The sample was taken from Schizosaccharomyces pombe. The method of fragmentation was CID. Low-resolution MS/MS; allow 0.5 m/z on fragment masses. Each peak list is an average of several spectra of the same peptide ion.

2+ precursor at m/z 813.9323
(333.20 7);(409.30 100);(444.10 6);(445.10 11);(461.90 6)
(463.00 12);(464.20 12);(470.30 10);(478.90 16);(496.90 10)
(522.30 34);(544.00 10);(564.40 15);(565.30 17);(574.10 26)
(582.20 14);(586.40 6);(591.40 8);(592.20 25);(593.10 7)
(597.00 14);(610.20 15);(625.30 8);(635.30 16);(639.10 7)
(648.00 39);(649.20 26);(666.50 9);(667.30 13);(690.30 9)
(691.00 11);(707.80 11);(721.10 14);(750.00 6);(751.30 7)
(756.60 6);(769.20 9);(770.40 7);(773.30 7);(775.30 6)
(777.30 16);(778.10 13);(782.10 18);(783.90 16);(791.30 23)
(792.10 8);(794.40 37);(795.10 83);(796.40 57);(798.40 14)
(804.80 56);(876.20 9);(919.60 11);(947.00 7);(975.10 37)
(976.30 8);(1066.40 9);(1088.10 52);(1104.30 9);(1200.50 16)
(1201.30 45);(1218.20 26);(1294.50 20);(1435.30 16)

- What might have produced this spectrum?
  {"QGFPMFQGVLLPHR": "99%"}

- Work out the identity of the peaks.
  409.30 -> y3+, 804.80 -> parent-H2O++, 648.00 -> y11++, 522.30 -> y4+, 791.30 -> y7+, 1294.50 -> y11+, 635.30 -> y5+, 1200.50 -> b11-H2O+, 691.00 -> b6-NH3+, 919.60 -> y8+, 544.00 -> b5-NH3+, 1066.40 -> y9+, 690.30 -> b6-H2O+, 876.20 -> b8-NH3+, 333.20 -> b3+, 773.30 -> y7-H2O+, 750.00 -> y13++

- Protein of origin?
  Small ribosomal subunit protein eS6B (rps602, Q9C0Z7), residues 59 to 72 (other genes whose proteins hold it: 1).

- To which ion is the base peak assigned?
  The annotation at m/z 409.30 is y3+, which stands for the last 3 residues (PHR), charge 1+.